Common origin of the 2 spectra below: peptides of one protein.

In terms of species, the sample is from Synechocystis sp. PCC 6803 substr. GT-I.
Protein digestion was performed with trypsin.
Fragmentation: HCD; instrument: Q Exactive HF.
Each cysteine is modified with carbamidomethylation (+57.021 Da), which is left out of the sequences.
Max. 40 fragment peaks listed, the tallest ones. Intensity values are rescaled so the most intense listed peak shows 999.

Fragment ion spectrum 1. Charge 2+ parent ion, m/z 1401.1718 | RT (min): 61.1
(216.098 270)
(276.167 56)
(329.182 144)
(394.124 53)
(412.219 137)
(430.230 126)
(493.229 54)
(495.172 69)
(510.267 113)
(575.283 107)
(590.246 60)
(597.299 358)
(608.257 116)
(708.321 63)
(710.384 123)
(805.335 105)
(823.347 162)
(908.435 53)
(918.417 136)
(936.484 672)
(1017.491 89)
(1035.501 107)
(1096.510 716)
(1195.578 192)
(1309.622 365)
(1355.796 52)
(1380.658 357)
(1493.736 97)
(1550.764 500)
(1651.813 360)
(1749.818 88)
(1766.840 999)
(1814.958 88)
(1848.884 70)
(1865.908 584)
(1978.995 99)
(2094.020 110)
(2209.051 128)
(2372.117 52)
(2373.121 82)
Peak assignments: 276.167 y2+ +TR; 510.267 y4+ +SF; 597.299 y5+ +S; 710.384 y6+ +I; 936.484 y8+ +PE; 1096.510 y9+ +C; 1195.578 y10+ +V; 1309.622 y11+ +N; 1380.658 y12+ +A; 1493.736 y13+ +L; 1550.764 y14+ +G; 1651.813 y15+ +T; 1766.840 y16+ +N[Deamidated]; 1865.908 y17+ +V; 1978.995 y18+ +I; 2094.020 y19+ +D; 2209.051 y20+ +D; 2372.117 y21+ +Y; 216.098 b2+ +SQ; 329.182 b3+ +L; 430.230 b4+ +T; 708.321 b6+ +YD; 823.347 b7+ +D; 1035.501 b9+ +IV; 1749.818 y16-NH3+; 1848.884 y17-NH3+; 412.219 b4-H2O+; 575.283 b5-H2O+; 805.335 b7-H2O+; 918.417 b8-H2O+; 1017.491 b9-H2O+; 394.124 internal YDD; 493.229 internal LTYD; 495.172 internal TYDD; 2373.121 y21+ iso1
Top hit: SQLTYDDIVN[Deamidated]TGLANVCPEISSFTR
ID confidence: 99%

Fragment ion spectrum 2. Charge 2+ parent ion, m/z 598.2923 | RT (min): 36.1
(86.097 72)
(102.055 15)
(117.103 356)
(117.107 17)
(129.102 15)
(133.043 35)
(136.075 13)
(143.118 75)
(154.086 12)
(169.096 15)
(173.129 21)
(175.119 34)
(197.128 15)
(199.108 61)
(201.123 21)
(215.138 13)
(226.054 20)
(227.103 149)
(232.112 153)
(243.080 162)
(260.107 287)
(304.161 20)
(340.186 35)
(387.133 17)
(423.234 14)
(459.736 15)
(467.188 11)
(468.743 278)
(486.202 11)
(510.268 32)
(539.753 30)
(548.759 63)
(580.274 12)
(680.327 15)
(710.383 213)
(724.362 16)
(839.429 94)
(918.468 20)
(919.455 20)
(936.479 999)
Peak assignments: 175.119 y1+ +R; 423.234 y3+ +FT; 510.268 y4+ +S; 710.383 y6+ +IS; 839.429 y7+ +E; 936.479 y8+ +P; 468.743 y8++; 548.759 y9++ +C; 260.107 b2+ +VC; 486.202 b4+ +PE; 580.274 y5-NH3+; 918.468 y8-H2O+; 919.455 y8-NH3+; 459.736 y8-H2O++; 539.753 y9-H2O++; 232.112 a2+; 173.129 internal IS-CO; 199.108 internal PE-CO; 201.123 internal IS; 227.103 internal PE; 340.186 internal PEI; 387.133 internal CPE; 86.097 imm L/I; 102.055 imm E; 133.043 imm C(cam)
Top hit: VCPEISSFTR
ID confidence: 99%

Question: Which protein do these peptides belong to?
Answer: Photosystem II extrinsic protein O (psbO, P10549).

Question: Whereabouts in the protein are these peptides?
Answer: SQLTYDDIVNTGLANVCPEISSFTR (32-56), VCPEISSFTR (47-56).

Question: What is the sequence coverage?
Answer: They account for 25 of the protein's 274 residues (9%).